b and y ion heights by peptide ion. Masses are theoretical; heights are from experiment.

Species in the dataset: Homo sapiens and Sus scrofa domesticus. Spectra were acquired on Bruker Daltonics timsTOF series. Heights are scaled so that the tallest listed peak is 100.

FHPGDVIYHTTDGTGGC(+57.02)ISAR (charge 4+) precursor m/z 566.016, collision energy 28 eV
246.156 24 y2
285.135 16 b2
303.655 25 y5^2+
333.188 100 y3
382.187 22 b3
446.272 38 y4
554.236 22 b5
598.272 27 y12^2+
606.303 17 y5
653.304 20 b6
663.324 25 y6
720.346 44 y7
720.831 14 b13^2+
828.376 28 b16^2+
929.452 21 b8
1066.510 8 b9

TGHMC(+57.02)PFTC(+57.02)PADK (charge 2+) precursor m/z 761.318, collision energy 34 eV
296.135 72 b3
427.176 28 b4
587.206 92 b5
691.308 69 y6
831.328 77 b7
838.376 10 y7
932.375 100 b8
935.429 47 y8
1092.406 72 b9
1095.460 22 y9
1226.500 45 y10

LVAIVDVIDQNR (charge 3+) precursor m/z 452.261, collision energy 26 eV
284.197 30 b3
397.281 28 b4
417.220 59 y3
496.349 26 b5
532.247 100 y4
611.376 29 b6
645.331 47 y5
710.445 45 b7
744.400 24 y6
859.427 38 y7
958.495 38 y8